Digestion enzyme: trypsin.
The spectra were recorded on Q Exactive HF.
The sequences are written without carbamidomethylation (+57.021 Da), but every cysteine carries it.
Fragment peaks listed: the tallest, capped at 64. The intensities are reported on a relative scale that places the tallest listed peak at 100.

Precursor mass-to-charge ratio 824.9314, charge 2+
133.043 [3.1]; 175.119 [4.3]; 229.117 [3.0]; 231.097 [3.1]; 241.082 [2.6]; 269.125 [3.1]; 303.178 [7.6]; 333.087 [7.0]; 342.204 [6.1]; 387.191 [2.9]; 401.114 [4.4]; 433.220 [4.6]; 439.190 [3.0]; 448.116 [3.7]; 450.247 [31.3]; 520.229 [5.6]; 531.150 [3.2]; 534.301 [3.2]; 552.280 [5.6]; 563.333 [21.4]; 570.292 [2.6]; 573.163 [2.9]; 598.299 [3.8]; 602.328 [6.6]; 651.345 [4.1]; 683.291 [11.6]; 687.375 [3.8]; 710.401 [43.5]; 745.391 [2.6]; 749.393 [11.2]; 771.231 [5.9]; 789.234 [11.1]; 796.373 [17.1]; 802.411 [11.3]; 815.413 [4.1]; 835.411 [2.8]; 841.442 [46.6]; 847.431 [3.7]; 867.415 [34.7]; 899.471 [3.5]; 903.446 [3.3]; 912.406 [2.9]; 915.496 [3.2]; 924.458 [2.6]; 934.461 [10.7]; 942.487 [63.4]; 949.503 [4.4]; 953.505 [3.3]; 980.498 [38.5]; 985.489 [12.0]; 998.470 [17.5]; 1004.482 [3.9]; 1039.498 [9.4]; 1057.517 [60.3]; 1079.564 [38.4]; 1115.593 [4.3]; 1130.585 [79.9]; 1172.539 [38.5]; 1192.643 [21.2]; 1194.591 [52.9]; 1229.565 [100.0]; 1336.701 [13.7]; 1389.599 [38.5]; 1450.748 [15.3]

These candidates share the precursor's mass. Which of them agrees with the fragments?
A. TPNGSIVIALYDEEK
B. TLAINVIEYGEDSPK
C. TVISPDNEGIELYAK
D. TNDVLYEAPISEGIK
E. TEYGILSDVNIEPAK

A, peptide TPNGSIVIALYDEEK.

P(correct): 0.99
Fragment ions:
ion	m/z
y4	520.229
y5	683.291
y6	796.373
y7	867.415
y8	980.498
y9	1079.564
y10	1192.643
y12	1336.701
y13	1450.748
b6	570.292
y3-H2O	387.191
b5-H2O	439.190
b6-H2O	552.280
b7-H2O	651.345
int PNG	269.125
Further peaks fit a co-eluting peptide: EECGDDTMFIFGAR (2+, m/z 824.34): y1 175.119, y3 303.178, y4 450.247, y5 563.333, y6 710.401, y7 841.442, y8 942.487, y9 1057.517, y10 1172.539, y11 1229.565, y12 1389.599